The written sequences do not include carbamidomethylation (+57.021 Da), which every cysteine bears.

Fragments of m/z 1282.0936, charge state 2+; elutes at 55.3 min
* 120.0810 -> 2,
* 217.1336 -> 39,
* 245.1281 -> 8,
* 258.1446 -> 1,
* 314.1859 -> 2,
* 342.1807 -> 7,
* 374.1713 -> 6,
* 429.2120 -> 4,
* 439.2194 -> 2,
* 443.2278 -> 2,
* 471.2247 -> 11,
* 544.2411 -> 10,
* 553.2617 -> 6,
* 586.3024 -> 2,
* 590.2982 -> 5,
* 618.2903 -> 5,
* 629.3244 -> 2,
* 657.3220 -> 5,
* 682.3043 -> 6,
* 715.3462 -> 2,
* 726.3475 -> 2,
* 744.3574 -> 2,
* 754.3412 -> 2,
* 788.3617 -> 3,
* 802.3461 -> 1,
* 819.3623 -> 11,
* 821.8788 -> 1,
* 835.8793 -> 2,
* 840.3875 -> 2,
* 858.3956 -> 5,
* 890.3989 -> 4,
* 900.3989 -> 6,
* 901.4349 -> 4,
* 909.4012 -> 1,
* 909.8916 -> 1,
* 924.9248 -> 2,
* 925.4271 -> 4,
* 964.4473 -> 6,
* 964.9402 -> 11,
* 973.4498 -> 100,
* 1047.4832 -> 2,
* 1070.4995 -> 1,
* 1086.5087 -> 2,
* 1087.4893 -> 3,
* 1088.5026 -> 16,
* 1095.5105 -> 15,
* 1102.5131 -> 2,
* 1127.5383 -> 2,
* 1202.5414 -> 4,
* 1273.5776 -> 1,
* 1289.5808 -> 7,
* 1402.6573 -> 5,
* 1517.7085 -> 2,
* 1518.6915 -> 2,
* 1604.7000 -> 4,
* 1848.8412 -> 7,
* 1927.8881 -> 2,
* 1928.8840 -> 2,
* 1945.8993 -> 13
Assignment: (pyro)-QYVPFPPFSDISNPTAHENYEK (99%)
PTMs: cyclisation to pyroglutamate on the N-terminus
Formula: C119H163N27O37
Mass error: +0.9 ppm
Explained intensity: 86%
Cleavages seen: 13 of 21
Source protein: Alpha-S1-casein (CSN1S1, P47710)
Residues: 157-178
Neutral mass: 2562.173 Da
Order not shown by the fragments: Q1-V3, P7-D10, P14-T15, Y20-K22
Peak labels: 120.0810: F immonium | 217.1336: int. PF-CO | 245.1281: int. PF | 258.1446: y2-H2O+ | 342.1807: int. PFP | 374.1713: b3+ | 429.2120: int. PPFS | 439.2194: y3+ | 443.2278: a4+ | 471.2247: b4+ | 544.2411: int. PPFSD | 553.2617: y4+ | 586.3024: int. PFPPF | 590.2982: a5+ | 618.2903: b5+ | 657.3220: int. PPFSDI | 682.3043: y5+ | 715.3462: b6+ | 819.3623: y6+ | 890.3989: y7+ | 924.9248: y16++ | 925.4271: y16++ iso1 | 964.4473: y17-H2O++ | 964.9402: y17-NH3++ | 973.4498: y17++ | 1070.4995: y9-H2O+ | 1086.5087: y19-H2O++ | 1088.5026: y9+ | 1095.5105: y19++ | 1202.5414: y10+ | 1273.5776: precursor-NH3++ | 1289.5808: y11+ | 1402.6573: y12+ | 1848.8412: y16+ | 1927.8881: y17-H2O+ | 1928.8840: y17-NH3+ | 1945.8993: y17+

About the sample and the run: Source species: Homo sapiens. Fragmentation mode: HCD.